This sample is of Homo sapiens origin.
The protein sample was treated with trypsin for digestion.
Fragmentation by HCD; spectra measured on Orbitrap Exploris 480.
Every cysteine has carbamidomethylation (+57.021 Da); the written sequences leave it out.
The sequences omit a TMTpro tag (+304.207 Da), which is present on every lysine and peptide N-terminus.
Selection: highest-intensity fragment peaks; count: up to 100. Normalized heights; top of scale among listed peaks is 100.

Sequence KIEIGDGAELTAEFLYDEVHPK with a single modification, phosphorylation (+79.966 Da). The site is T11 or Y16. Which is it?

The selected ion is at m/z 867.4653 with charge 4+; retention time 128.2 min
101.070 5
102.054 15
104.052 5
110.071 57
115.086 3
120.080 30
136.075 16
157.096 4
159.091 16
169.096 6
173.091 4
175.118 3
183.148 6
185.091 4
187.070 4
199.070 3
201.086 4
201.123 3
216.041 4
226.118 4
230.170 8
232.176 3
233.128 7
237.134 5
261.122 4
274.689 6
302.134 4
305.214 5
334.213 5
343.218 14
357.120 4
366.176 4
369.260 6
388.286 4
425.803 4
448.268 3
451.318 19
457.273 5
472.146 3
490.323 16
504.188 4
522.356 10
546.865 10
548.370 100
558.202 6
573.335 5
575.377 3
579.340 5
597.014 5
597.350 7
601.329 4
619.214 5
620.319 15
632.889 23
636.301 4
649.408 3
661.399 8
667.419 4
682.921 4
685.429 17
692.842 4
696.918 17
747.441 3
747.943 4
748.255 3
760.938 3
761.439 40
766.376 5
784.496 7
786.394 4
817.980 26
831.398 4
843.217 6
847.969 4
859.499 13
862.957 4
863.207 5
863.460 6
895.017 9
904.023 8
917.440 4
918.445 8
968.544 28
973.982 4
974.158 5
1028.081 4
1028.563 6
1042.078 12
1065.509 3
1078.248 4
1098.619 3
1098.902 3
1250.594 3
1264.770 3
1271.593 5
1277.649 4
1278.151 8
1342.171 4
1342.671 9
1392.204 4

When tested against b12++ at 904.023, b13++ at 968.544 and b14++ at 1042.078, the placement at Y16 holds and the placement at T11 does not. Assigned site Y16: KIEIGDGAELTAEFLY(+79.97)DEVHPK.

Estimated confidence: 99%
Fragment matches:
m/z 451.318: y1
m/z 548.370: y2
m/z 274.689: y2++
m/z 685.429: y3
m/z 343.218: y3++
m/z 784.496: y4
m/z 457.273: y5++
m/z 1028.563: y6
m/z 1271.593: y7
m/z 636.301: y7++
m/z 692.842: y8++
m/z 766.376: y9++
m/z 369.260: b1++
m/z 425.803: b2++
m/z 490.323: b3++
m/z 546.865: b4++
m/z 575.377: b5++
m/z 1264.770: b6
m/z 632.889: b6++
m/z 661.399: b7++
m/z 696.918: b8++
m/z 761.439: b9++
m/z 817.980: b10++
m/z 904.023: b12++
m/z 968.544: b13++
m/z 1042.078: b14++
m/z 1098.619: b15++
m/z 1277.649: b17++
m/z 1342.171: b18++
m/z 667.419: y3-H2O
m/z 448.268: y5-H2O++
m/z 859.499: b11-H2O++
m/z 895.017: b12-H2O++
m/z 862.957: prec-H2O++++
m/z 863.207: prec-NH3++++
m/z 173.091: internal TA
m/z 201.086: internal AE
m/z 237.134: internal VH
m/z 302.134: internal TAE
m/z 357.120: internal LY(+79.97)
m/z 366.176: internal EVH
m/z 472.146: internal LY(+79.97)D
m/z 504.188: internal FLY(+79.97)
m/z 619.214: internal FLY(+79.97)D
m/z 102.054: Imm-E
m/z 110.071: Imm-H
m/z 120.080: Imm-F
m/z 136.075: Imm-Y
m/z 216.041: Imm-Y(ph)
m/z 305.214: tag ion
m/z 863.460: prec-NH3++++ iso1
m/z 1278.151: b17++ iso1
m/z 1342.671: b18++ iso1